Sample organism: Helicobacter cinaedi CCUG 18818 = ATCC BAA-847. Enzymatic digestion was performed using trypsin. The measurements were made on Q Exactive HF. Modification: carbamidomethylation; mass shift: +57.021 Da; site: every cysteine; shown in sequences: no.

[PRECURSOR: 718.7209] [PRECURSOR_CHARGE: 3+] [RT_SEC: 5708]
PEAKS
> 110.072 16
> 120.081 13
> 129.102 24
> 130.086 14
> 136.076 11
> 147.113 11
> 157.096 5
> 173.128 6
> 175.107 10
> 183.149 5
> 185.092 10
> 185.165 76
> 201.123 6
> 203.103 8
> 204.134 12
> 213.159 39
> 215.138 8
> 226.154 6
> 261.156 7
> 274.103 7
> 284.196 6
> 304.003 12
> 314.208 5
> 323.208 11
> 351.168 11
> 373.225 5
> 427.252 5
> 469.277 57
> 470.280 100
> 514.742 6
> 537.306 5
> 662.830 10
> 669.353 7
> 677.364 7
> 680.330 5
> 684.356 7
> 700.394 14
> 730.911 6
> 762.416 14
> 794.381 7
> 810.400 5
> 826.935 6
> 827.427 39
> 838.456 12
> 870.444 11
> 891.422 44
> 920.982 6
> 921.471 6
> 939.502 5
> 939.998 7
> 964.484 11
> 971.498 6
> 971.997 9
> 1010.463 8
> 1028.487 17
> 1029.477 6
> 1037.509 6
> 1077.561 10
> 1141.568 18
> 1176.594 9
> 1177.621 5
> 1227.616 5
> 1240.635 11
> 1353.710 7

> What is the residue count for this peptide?
A total of 20 residues.

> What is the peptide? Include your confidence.
VLTTSEGLLVLHPNSELM[Oxidation]GK
Probability: 99%
Close rivals: none close

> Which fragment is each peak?
  185.165 a2
  891.422 y8
  827.427 y8-CH4SO
  213.159 b2
  129.102 y1-H2O
  1141.568 y10
  1028.487 y9
  110.072 imm(H)
  130.086 y1-NH3
  762.416 y14(2+)
  838.456 y16-CH4SO(2+)
  204.134 y2
  964.484 y9-CH4SO
  870.444 y16(2+)
  351.168 y3
  1240.635 y11
  147.113 y1
  185.092 internal TT-H2O
  175.107 internal TT-CO
  971.997 y18(2+) iso1
  215.138 internal LT
  1010.463 y9-H2O
  203.103 internal TT
  677.364 y12(2+)
  794.381 y7
  939.998 y18-CH4SO(2+) iso1
  1353.710 y12
  274.103 internal SEG
  971.498 y18(2+)
  826.935 y15(2+)
  514.742 y9(2+)
  920.982 y17(2+)
  284.196 internal GLL
  314.208 b3
  680.330 y6
  939.502 y18-CH4SO(2+)

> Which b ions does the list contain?
b2 and b3.

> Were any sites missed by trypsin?
None present.

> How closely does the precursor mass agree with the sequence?
The m/z should be 718.7207 in theory, so the error is +0.3 ppm.